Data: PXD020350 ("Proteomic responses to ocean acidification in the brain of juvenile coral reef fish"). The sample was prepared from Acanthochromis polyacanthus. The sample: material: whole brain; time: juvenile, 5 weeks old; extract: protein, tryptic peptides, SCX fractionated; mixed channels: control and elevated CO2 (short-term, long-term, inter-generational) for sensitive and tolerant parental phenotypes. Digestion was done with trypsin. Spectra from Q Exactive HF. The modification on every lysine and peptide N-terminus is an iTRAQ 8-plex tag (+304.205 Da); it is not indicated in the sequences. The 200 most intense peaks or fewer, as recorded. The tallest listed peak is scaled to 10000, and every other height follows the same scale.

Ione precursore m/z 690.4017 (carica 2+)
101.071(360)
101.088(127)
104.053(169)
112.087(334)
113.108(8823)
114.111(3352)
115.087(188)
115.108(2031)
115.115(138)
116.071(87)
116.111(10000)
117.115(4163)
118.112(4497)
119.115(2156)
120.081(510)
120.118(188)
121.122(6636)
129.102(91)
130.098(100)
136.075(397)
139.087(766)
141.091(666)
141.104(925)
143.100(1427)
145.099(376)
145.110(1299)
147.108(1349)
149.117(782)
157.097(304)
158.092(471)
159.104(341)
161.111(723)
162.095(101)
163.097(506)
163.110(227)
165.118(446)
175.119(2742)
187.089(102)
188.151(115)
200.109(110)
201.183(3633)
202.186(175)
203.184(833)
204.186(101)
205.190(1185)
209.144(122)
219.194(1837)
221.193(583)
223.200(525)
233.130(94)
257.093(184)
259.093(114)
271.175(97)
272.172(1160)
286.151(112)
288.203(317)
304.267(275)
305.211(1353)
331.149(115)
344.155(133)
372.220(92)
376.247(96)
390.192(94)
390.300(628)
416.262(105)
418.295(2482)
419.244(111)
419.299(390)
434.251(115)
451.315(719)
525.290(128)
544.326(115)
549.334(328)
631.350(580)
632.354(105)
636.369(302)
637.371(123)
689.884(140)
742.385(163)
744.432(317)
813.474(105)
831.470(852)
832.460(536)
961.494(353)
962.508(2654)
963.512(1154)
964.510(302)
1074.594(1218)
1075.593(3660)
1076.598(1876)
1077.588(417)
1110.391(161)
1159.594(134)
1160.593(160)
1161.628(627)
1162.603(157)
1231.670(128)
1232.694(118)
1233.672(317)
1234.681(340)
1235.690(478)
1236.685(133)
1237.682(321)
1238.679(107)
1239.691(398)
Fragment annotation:
* 101.07 = imm Q
* 104.05 = imm M
* 112.09 = imm R-NH3
* 113.11 = tag reporter
* 114.11 = tag reporter
* 115.11 = tag reporter
* 115.12 = tag reporter
* 116.11 = tag reporter
* 117.12 = tag reporter
* 118.11 = tag reporter
* 119.12 = tag reporter
* 120.12 = tag reporter
* 121.12 = tag reporter
* 158.09 = y1-NH3
* 175.12 = y1
* 271.18 = y2-NH3
* 288.20 = y2
* 305.21 = tag ion
* 344.16 = SQQ internal
* 390.30 = a1
* 416.26 = y3
* 418.30 = b1
* 419.30 = b1+i
* 544.33 = y4
* 549.33 = b2
* 631.35 = y5
* 632.35 = y5+i
* 636.37 = b3
* 637.37 = b3+i
* 744.43 = y6
* 831.47 = y7
* 962.51 = y8
* 963.51 = y8+i
* 964.51 = y8+2i
* 1074.59 = b7-H2O
* 1075.59 = b7-NH3
* 1076.60 = b7-NH3+i
Peptide: IMSLSQQIR (prob. 0.99)
Formula: C52[13C]7H106N17[15N]O17S; Theoretical neutral mass: 1378.7909 Da; Precursor mass error: -1.5 ppm; Bonds covered: 8 of 8; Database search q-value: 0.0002; Order not shown by the fragments: none